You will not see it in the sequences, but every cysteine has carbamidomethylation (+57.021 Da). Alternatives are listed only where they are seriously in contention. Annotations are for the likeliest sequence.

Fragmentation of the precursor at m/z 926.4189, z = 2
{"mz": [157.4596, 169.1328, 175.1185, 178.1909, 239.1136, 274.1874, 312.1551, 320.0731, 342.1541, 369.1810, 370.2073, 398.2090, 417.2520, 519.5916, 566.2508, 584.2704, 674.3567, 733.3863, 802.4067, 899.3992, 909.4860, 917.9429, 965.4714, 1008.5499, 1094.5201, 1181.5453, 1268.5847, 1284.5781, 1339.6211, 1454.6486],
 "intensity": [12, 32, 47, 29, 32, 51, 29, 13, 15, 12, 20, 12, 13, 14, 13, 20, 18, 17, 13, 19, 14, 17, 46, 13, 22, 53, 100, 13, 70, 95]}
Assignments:
y1	175.12
internal PVD	312.16
internal GPVD	369.18
b5	398.21
y3	417.25
b7-H2O	566.25
b7	584.27
y5	674.36
y6	802.41
y7	965.47
y8	1094.52
y9	1181.55
y10	1268.58
y11	1339.62
y12	1454.65
Best hit: SGGPVDASSEYQQELER - 99%
Modifications: none; Theoretical neutral mass: 1850.8282 Da; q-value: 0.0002; From protein: ATP synthase peripheral stalk subunit F6, mitochondrial (ATP5PF, P18859); Position in protein: 57-73; Protein's organism: Homo sapiens; Measured neutral mass: 1850.823 Da; Termini: one end was not made by the enzyme; Order taken from the database: S1-V5, Q13-E14, L15-E16

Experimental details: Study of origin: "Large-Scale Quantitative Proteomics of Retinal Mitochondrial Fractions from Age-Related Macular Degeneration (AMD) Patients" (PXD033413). This one is from Homo sapiens. Conditions of this sample: material: retinal pigment epithelium, organelle-enriched fraction; clinical group: early AMD (Minnesota Grading System stage 2). Proteins were subjected to digestion with trypsin. The mass spectrometer used for acquisition was Orbitrap Fusion Lumos.